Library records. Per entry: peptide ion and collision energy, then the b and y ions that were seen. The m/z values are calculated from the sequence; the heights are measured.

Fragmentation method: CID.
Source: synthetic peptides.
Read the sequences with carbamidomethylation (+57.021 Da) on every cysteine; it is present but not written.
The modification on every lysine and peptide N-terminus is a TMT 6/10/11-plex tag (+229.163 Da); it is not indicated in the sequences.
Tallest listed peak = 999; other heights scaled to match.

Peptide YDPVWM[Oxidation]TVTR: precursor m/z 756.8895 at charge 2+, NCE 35
	393.234: 55 <b1>
	508.260: 999 <b2>
	704.382: 55 <b4>
	1005.519: 666 <y8>

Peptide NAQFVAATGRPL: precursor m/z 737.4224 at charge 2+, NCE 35
	229.155: 70 <y2>
	343.203: 10 <y7^2>
	344.213: 180 <b1>
	385.256: 10 <y3>
	415.250: 120 <b2>
	442.277: 40 <y4>
	543.325: 310 <y5>
	614.362: 160 <y6>
	623.349: 999 <b10^2>
	671.875: 130 <b11^2>
	685.399: 260 <y7>
	690.377: 290 <b4>
	784.468: 170 <y8>
	789.446: 280 <b5>
	860.483: 270 <b6>
	931.536: 460 <y9>
	1032.568: 100 <b8>
	1059.595: 190 <y10>
	1089.589: 40 <b9>
	1130.632: 180 <y11>
	1245.690: 70 <b10>

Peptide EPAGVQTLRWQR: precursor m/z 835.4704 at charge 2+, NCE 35
	359.213: 140 <b1>
	489.257: 40 <y3>
	527.303: 20 <b3>
	572.323: 10 <y9^2>
	584.324: 20 <b4>
	591.346: 40 <b9^2>
	607.841: 10 <y10^2>
	645.358: 10 <y4>
	656.368: 999 <y11^2>
	683.393: 30 <b5>
	684.385: 20 <b10^2>
	748.415: 110 <b11^2>
	758.442: 20 <y5>
	811.451: 40 <b6>
	912.499: 20 <b7>
	987.548: 20 <y7>
	1025.583: 10 <b8>
	1086.617: 10 <y8>
	1143.638: 10 <y9>
	1181.684: 40 <b9>
	1311.728: 90 <y11>
	1495.822: 90 <b11>

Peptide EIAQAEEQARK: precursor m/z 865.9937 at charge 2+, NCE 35
	359.213: 899 <b1>
	376.276: 799 <y1>
	472.297: 699 <b2>
	530.801: 50 <y7^2>
	532.377: 100 <y2>
	543.334: 649 <b3>
	603.414: 200 <y3>
	630.349: 300 <y9^2>
	671.393: 999 <b4>
	678.359: 350 <b10^2>
	731.473: 699 <y4>
	742.430: 549 <b5>
	860.515: 400 <y5>
	871.472: 250 <b6>
	989.558: 300 <y6>
	1000.515: 400 <b7>
	1060.595: 400 <y7>
	1128.573: 100 <b8>
	1188.653: 150 <y8>
	1199.611: 100 <b9>
	1259.691: 400 <y9>
	1355.712: 100 <b10>
	1372.775: 200 <y10>